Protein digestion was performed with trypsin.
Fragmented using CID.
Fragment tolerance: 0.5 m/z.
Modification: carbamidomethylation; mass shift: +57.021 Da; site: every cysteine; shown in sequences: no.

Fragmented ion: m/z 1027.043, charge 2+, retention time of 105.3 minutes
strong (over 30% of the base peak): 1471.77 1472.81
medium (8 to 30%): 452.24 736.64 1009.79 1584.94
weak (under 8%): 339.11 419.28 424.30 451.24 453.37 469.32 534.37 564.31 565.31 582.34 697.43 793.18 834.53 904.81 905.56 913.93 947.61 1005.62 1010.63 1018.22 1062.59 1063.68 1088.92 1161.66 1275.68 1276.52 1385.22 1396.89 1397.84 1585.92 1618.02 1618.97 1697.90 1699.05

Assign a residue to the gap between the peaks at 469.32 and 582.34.
The gap comes to 113.02. The residue that fits is leucine or isoleucine (L/I), residue mass 113.08.

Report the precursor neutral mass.
2052.071 Da, obtained as 2 × (m/z − 1.00728).

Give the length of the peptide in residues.
17 residues long.

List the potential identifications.
QVQIIPVNVDLHYDYAR(+10)
Match confidence: 99%

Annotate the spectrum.
339.11 b3-17; 419.28 y3; 451.24 b4-18; 452.24 b4-17; 453.37 b4-17 M+1; 469.32 b4; 534.37 y4; 564.31 b5-18; 565.31 b5-17; 582.34 b5; 697.43 y5; 736.64 y12^2; 793.18 y13^2; 834.53 y6; 947.61 y7; 1018.22 prec-18^2; 1062.59 y8; 1063.68 y8 M+1; 1161.66 y9; 1275.68 y10; 1276.52 y10 M+1; 1471.77 y12; 1472.81 y12 M+1; 1584.94 y13; 1585.92 y13 M+1; 1618.02 b14-17; 1618.97 b14-17 M+1; 1697.90 y14; 1699.05 y14 M+1